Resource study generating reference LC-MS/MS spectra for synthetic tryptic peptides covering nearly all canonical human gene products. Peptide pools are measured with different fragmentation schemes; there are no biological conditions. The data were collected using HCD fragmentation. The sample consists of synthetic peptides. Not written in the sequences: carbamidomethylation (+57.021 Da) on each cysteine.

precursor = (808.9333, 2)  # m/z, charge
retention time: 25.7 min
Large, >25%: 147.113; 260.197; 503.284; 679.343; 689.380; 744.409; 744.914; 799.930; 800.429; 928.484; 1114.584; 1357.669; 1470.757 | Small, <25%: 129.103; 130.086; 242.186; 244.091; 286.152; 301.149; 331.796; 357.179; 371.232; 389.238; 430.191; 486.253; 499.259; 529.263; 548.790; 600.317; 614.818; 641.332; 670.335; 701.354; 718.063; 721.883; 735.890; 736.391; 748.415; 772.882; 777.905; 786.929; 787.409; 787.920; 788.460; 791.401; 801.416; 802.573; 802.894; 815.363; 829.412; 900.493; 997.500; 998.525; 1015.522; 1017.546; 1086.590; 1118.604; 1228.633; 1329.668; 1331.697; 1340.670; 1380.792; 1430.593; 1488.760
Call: ERNVTTQVSVNEIK (prob. 0.99)
PTMs: none; Error: -0.6 ppm; Intensity explained: 87%; Backbone bonds with an ion: 12 of 13
Interpreted peaks: y1-18 (129.103), y1-17 (130.086), y1 (147.113), y2-18 (242.186), NE internal (244.091), y2 (260.197), b2 (286.152), SVN internal (301.149), NEI internal (357.179), y3-18 (371.232), y3 (389.238), SVNE internal (430.191), y4-17 (486.253), b4 (499.259), y4 (503.284), b10-18^2 (548.790), b5 (600.317), b11^2 (614.818), b12-18^2 (670.335), b12^2 (679.343), y6 (689.380), b6 (701.354), b13^2 (735.890), b13^2 iso1 (736.391), y13^2 (744.409), y13^2 iso1 (744.914), y7 (788.460), prec-18^2 (799.930), prec-17^2 (800.429), b7 (829.412), a8 (900.493), b8 (928.484), b9-18 (997.500), b9 (1015.522), y9 (1017.546), a10 (1086.590), b10 (1114.584), y10 (1118.604), b11 (1228.633), a12 (1329.668), y12 (1331.697), b12-17 (1340.670), b12 (1357.669), b13 (1470.757)